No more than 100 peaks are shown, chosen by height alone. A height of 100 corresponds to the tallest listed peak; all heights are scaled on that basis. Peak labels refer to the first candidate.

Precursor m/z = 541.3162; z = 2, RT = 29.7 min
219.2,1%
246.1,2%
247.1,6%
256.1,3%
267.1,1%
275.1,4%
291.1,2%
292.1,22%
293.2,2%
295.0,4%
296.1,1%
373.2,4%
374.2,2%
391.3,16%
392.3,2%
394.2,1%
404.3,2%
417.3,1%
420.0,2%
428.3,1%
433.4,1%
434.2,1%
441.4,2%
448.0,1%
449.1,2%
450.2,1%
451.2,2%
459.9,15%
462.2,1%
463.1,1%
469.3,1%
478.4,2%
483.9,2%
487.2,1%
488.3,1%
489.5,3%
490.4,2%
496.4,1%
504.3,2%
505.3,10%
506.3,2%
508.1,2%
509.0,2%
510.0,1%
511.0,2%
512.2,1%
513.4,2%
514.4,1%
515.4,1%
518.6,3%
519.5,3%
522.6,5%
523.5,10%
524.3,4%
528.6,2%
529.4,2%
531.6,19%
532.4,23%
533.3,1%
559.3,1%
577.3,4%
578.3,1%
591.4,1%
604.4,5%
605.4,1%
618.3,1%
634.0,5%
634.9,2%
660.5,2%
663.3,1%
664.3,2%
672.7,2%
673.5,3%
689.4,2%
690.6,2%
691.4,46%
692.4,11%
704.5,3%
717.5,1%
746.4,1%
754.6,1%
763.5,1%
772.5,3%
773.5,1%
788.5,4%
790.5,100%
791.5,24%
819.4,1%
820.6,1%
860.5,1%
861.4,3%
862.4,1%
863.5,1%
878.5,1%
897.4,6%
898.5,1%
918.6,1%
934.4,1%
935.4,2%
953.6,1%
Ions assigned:
275.1 → b2-NH3
291.1 → y3
292.1 → b2
373.2 → b3-H2O
391.3 → b3
392.3 → b3+i
404.3 → y4
459.9 → y9²⁺
478.4 → b4
505.3 → y5
506.3 → y5+i
532.4 → precursor-H2O²⁺
577.3 → b5
578.3 → b5+i
604.4 → y6
605.4 → y6+i
673.5 → y7-H2O
691.4 → y7
692.4 → y7+i
772.5 → y8-H2O
790.5 → y8
791.5 → b7
861.4 → b8-NH3
862.4 → b8-NH3+i
Sequences that fit:
  YKVSVTLSGK, 99%
Monoisotopic mass: 1080.6179 Da | Mass error: -0.1 ppm | Explained intensity: 65% | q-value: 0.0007 | Neutral mass: 1080.618 Da

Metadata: Protein cleavage by trypsin. Spectra from LTQ Orbitrap Velos, fragmentation method CID. Low-resolution MS/MS; allow 0.5 m/z on fragment masses.